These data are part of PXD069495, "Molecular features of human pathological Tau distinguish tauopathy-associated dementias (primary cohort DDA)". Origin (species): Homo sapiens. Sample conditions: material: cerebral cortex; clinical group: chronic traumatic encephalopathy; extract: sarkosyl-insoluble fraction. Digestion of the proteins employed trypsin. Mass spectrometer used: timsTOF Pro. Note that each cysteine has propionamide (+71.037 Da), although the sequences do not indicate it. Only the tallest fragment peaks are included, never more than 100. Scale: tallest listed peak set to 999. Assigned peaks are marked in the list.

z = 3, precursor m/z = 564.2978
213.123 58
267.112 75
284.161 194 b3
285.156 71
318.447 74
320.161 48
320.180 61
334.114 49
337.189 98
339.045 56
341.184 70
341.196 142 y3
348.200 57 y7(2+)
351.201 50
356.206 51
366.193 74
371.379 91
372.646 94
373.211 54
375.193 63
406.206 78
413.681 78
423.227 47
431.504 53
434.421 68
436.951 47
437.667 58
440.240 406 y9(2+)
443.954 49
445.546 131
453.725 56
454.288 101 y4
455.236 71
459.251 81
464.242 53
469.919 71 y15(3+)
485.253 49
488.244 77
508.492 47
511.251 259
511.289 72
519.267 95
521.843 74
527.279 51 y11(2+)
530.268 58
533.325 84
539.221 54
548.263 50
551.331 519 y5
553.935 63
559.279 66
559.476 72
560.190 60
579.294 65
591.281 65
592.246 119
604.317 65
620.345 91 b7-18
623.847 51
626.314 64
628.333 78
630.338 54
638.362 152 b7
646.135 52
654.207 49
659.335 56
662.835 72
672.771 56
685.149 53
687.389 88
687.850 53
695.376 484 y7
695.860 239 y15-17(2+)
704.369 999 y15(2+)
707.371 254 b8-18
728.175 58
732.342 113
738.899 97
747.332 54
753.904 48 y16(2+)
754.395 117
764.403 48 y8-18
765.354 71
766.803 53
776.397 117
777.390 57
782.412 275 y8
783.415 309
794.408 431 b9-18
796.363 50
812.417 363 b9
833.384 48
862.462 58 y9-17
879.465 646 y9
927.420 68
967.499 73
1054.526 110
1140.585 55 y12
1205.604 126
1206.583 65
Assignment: SPVPGLSSSPSGSPLHGK
Match probability: 99%
Mods: none
Precursor mass error: +1.8 ppm
Bonds covered: 10 of 17
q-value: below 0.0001
Protein's organism: Homo sapiens
Measured neutral mass: 1689.872 Da
Termini: one end was not made by the enzyme
Stretches of unproven order: S1-P2, P4-L6, G12-S13, H16-K18